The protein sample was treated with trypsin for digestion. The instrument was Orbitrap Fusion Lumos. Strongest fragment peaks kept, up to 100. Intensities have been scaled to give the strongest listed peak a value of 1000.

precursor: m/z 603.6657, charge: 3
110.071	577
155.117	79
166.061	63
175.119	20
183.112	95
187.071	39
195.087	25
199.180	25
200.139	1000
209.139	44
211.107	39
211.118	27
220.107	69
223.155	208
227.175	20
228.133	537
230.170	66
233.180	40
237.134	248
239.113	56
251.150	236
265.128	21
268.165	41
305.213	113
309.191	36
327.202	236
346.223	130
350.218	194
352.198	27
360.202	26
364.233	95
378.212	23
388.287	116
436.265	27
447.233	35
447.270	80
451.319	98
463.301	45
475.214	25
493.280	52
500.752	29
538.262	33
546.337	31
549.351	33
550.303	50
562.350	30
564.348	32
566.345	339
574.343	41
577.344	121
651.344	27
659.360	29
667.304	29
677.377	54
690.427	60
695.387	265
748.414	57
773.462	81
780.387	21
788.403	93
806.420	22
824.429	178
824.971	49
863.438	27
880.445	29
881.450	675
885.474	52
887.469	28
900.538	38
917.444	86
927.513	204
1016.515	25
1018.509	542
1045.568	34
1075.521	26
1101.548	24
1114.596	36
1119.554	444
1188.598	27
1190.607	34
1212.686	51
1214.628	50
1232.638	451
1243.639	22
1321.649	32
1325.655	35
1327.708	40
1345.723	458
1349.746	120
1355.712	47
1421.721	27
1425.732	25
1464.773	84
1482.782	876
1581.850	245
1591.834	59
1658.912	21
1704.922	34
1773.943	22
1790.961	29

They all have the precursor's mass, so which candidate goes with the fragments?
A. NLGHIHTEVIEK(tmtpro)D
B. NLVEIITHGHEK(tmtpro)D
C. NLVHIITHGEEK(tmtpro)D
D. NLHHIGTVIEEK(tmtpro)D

It's C: NLVHIITHGEEK(tmtpro)D. Matching the b and y ions to the spectrum gives 6 for A, 9 for B, 17 for C and 8 for D.

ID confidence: confident, 99%
Identified fragments: 110.071 [imm(H)]; 187.071 [int. GE]; 195.087 [int. HG]; 199.180 [int. II-CO]; 200.139 [a2]; 209.139 [int. VH-CO]; 211.107 [b2-NH3]; 211.118 [int. TH-CO]; 223.155 [int. HI-CO]; 227.175 [int. II]; 228.133 [b2]; 237.134 [int. VH]; 239.113 [int. TH]; 251.150 [int. HI]; 305.213 [whole tag]; 309.191 [b3-H2O]; 327.202 [b3]; 350.218 [int. LVH]; 352.198 [int. ITH]; 364.233 [int. HII]; 447.233 [b4-NH3]; 463.301 [int. LVHI]; 493.280 [b9++]; 500.752 [y6-H2O++]; 549.351 [a5]; 562.350 [int. EK(tmtpro)]; 566.345 [y2]; 577.344 [b5]; 677.377 [y3-H2O]; 690.427 [b6]; 695.387 [y3]; 748.414 [int. GEEK(tmtpro)]; 773.462 [b7-H2O]; 806.420 [y4-H2O]; 824.429 [y4]; 863.438 [y5-H2O]; 881.450 [y5]; 1018.509 [y6]; 1101.548 [y7-H2O]; 1114.596 [b10]; 1119.554 [y7]; 1214.628 [y8-H2O]; 1232.638 [y8]; 1243.639 [b11]; 1327.708 [y9-H2O]; 1345.723 [y9]; 1464.773 [y10-H2O]; 1482.782 [y10]; 1581.850 [y11]; 1658.912 [b12-NH3]